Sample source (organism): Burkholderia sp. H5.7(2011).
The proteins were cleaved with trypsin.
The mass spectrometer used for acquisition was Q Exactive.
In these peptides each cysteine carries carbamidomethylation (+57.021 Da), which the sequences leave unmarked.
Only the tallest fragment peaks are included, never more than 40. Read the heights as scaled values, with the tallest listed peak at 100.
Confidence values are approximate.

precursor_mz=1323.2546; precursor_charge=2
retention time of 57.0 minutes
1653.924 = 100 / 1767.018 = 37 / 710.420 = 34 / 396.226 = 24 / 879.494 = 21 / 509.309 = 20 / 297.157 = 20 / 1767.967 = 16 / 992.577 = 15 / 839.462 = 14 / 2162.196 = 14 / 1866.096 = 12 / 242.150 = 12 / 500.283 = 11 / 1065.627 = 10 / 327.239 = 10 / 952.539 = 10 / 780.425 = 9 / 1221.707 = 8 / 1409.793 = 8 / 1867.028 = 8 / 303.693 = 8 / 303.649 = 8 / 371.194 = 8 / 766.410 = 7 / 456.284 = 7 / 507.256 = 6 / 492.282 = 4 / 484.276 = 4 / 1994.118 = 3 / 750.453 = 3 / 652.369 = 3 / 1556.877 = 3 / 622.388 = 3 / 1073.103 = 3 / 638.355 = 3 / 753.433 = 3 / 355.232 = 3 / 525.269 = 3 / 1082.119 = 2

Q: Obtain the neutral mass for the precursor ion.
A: Mass (neutral) 2644.495 Da, computed as (m/z − 1.00728) × 2.

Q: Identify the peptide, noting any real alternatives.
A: LAGIEPAQVLPFSTGVILEPLPIDR
Match probability: 0.99

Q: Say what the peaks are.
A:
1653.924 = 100 y15 / 1767.018 = 37 y16 / 710.420 = 34 y6 / 396.226 = 24 int(PAQV) / 879.494 = 21 b9 / 509.309 = 20 int(PAQVL) / 297.157 = 20 int(PAQ) / 1767.967 = 16 ? / 992.577 = 15 b10 / 839.462 = 14 y7 / 2162.196 = 14 y20 / 1866.096 = 12 y17 / 242.150 = 12 b3 / 500.283 = 11 y4 / 1065.627 = 10 y9 / 327.239 = 10 a4 / 952.539 = 10 y8 / 780.425 = 9 b8 / 1221.707 = 8 y11 / 1409.793 = 8 y13 / 1867.028 = 8 ? / 303.693 = 8 ? / 303.649 = 8 ? / 371.194 = 8 int(AGIE) / 766.410 = 7 ? / 456.284 = 7 a5 / 507.256 = 6 ? / 492.282 = 4 ? / 484.276 = 4 b5 / 1994.118 = 3 y18 / 750.453 = 3 ? / 652.369 = 3 b7 / 1556.877 = 3 y14 / 622.388 = 3 ? / 1073.103 = 3 y20-NH3++ / 638.355 = 3 ? / 753.433 = 3 ? / 355.232 = 3 b4 / 525.269 = 3 ? / 1082.119 = 2 ?

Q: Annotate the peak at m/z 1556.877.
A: The ion y14 accounts for m/z 1556.877: the last 14 residues (FSTGVILEPLPIDR), charge 1+.

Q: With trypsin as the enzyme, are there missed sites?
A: No missed cleavages.